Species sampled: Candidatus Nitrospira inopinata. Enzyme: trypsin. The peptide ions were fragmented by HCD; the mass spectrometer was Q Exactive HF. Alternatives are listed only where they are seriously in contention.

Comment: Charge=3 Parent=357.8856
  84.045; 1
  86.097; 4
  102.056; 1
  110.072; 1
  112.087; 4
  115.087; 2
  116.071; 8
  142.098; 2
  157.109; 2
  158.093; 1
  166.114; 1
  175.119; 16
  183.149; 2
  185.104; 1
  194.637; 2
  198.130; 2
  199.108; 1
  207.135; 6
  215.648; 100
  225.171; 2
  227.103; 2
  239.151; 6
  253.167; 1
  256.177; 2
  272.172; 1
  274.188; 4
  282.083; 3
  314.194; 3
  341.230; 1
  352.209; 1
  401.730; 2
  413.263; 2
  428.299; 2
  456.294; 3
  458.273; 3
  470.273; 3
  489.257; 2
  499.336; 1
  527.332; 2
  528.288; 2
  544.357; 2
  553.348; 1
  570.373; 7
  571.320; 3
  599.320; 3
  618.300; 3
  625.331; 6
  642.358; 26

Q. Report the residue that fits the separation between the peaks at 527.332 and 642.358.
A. gap=115.026; residue=aspartate (D); residue mass=115.027

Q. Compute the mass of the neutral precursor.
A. It comes to 1070.635 Da, via (m/z − 1.00728) × 3.

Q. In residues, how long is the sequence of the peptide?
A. Its length is 9 residues.

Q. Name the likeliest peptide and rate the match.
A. RLSVADVRR
How sure: 0.99

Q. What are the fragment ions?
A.
175.119: y1 +R
166.114: y2 2+ +R
215.648: y3 2+ +V
401.730: y7 2+
458.273: y8 2+ +L
456.294: b4
527.332: b5 +A
642.358: b6 +D
157.109: y1-H2O
158.093: y1-NH3
314.194: y2-NH3
413.263: y3-NH3
207.135: y3-NH3 2+
528.288: y4-NH3
253.167: b2-NH3
625.331: b6-NH3
428.299: a4
499.336: a5
352.209: parent-NH3 3+
256.177: int VR
86.097: imm L/I
112.087: imm R-NH3

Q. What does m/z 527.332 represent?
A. For m/z 527.332, the assignment is b5: the first 5 residues (RLSVA), charge 1+.

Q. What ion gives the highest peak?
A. The m/z 215.648 peak is y3 2+, meaning the last 3 residues (VRR), charge 2+.